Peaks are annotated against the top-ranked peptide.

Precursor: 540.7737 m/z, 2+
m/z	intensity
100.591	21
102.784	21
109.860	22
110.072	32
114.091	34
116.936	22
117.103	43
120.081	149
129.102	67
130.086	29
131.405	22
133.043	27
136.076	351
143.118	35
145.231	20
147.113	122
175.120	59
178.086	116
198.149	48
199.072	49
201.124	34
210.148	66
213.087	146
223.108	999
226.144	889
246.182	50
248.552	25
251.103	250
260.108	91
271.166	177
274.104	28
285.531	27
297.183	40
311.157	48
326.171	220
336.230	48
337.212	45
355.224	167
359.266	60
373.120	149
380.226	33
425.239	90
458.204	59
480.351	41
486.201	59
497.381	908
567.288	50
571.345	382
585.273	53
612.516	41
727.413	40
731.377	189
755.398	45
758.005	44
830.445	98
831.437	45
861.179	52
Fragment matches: {"129.102": "y1-H2O", "130.086": "y1-NH3", "133.043": "Imm-C(cam)", "136.076": "Imm-Y", "147.113": "y1", "223.108": "a2", "246.182": "y2", "251.103": "b2", "326.171": "PDI internal", "359.266": "y3", "373.120": "C[Carbamidomethyl]PD internal", "425.239": "PDIV internal", "486.201": "C[Carbamidomethyl]PDI internal", "571.345": "y5", "731.377": "y6", "830.445": "y7"}
Call: SYVC[Carbamidomethyl]PDIVK
Match confidence: near certain, 99%
Calculated mass: 1079.5321 Da
Bonds covered: 6 of 8
Taxon: Acanthamoeba castellanii
Measured neutral mass: 1079.533 Da
Order not shown by the fragments: S1-Y2, P5-D6

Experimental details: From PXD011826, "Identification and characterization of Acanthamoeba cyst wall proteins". Biological source: Acanthamoeba castellanii str. Neff. Conditions of this sample: strain: Neff; material: purified mature cyst walls. The digestion used trypsin.